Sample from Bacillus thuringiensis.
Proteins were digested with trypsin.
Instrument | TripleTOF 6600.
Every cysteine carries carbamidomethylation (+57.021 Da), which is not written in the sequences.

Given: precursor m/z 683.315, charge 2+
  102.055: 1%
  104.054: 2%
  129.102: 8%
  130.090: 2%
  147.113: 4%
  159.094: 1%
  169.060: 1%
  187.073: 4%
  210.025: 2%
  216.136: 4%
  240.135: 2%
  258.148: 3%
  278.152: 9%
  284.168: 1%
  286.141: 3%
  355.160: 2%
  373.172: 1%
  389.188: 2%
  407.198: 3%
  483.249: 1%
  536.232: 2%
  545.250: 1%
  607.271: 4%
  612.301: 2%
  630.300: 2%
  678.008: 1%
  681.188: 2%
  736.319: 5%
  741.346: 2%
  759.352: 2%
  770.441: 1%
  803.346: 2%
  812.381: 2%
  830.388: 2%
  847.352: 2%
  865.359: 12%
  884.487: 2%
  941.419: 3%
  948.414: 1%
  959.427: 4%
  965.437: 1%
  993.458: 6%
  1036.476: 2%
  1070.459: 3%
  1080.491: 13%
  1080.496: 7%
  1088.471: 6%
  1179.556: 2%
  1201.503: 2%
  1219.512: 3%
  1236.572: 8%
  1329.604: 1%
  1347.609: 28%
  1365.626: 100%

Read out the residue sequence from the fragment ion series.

The precursor has m/z 683.315 and charge 2+, which gives a neutral mass of 1364.615 Da.

From the C-terminus, the y series, with water plus one proton (19.018) as its origin:
y1 147.113: +128.095 = K
y2 278.152: +131.039 = M
y3 407.198: +129.046 = E
y4 536.232: +129.034 = E
y5 607.271: +71.039 = A
y6 736.319: +129.048 = E
y7 865.359: +129.040 = E
y8 993.458: +128.099 = K
y9 1080.491: +87.033 = S
y10 1179.556: +99.065 = V
y11 1236.572: +57.016 = G
Interval from the last y ion to the full peptide (MH+): 129.05 = E

Stepping through the b ions from the N-terminus, beginning from a proton (1.007):
b ion 187.073: +186.066 = tentatively W, or A + D, or E + G, order unknown
b ion 286.141: +99.068 = V
b ion 373.172: +87.031 = S
b ion 630.300: +257.128 = tentatively A + W, or E + K, order unknown
b ion 759.352: +129.052 = E
b ion 830.388: +71.036 = A
b ion 959.427: +129.039 = E
b ion 1088.471: +129.044 = E
b ion 1219.512: +131.041 = M
Taking water and the last b ion from MH+ leaves 128.10 = K

The match is EGVSKEEAEEMK (calculated mass 1364.613 Da).

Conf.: secure
Fragment matches: 147.113 y1 +K; 278.152 y2 +M; 407.198 y3 +E; 536.232 y4 +E; 607.271 y5 +A; 736.319 y6 +E; 865.359 y7 +E; 993.458 y8 +K; 1080.491 y9 +S; 1179.556 y10 +V; 1236.572 y11 +G; 187.073 b2 +EG; 286.141 b3 +V; 373.172 b4 +S; 630.300 b6 +KE; 759.352 b7 +E; 830.388 b8 +A; 959.427 b9 +E; 1088.471 b10 +E; 1219.512 b11 +M; 129.102 y1-H2O; 389.188 y3-H2O; 847.352 y7-H2O; 169.060 b2-H2O; 355.160 b4-H2O; 483.249 b5-H2O; 612.301 b6-H2O; 741.346 b7-H2O; 812.381 b8-H2O; 941.419 b9-H2O; 1070.459 b10-H2O; 1201.503 b11-H2O; 102.055 a1; 258.148 a3; 1365.626 precursor; 216.136 internal-SK; 104.054 immonium M